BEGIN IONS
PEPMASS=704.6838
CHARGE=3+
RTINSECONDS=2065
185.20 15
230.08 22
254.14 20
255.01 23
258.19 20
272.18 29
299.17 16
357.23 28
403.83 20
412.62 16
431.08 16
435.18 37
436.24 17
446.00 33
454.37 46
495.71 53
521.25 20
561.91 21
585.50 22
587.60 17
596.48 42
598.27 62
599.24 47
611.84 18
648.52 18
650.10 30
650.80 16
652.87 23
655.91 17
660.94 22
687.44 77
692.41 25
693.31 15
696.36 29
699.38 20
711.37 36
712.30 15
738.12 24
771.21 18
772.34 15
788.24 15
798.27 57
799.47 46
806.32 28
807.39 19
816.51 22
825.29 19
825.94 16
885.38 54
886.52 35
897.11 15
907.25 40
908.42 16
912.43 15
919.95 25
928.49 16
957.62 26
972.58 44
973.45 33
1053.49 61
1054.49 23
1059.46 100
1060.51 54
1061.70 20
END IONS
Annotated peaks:
  254.14 b2
  272.18 y2
  412.62 b8²⁺
  435.18 y3
  454.37 b9-H2O²⁺
  521.25 b5
  561.91 b11-H2O²⁺
  598.27 y4
  692.41 b14-H2O²⁺
  711.37 y5
  712.30 y5+i
  798.27 y6
  885.38 y7
  886.52 y7+i
  972.58 y8
  973.45 y8+i
  1053.49 b10
  1054.49 b10+i
  1059.46 y9
  1060.51 y9+i
Best match: PRPVAESSTQSSSSIYYPR (high)
Molecular formula: C91H142N26O32; Share of listed intensity explained: 42%; Cleavages seen: 11 of 18; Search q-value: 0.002; Protein match: Paternally-expressed gene 3 protein (Peg3, Q3URU2); Organism: Mus musculus; Order not fixed by the main ion series: P1-R2, P3-A5, E6-S8, T9-Q10, P18-R19

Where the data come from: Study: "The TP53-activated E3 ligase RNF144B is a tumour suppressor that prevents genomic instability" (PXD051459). Sample source (organism): Mus musculus. Conditions of this sample: material: oncogene-expressing (E1A, HRas G12V) mouse embryonic fibroblasts; genotype: Rnf144b knockdown (shRNA); medium: DMEM with 10% FBS. The protease used was trypsin. Peptides were fragmented with HCD and the spectra were recorded on Orbitrap Eclipse. Fragments were measured at unit resolution, so match them within 0.5 m/z.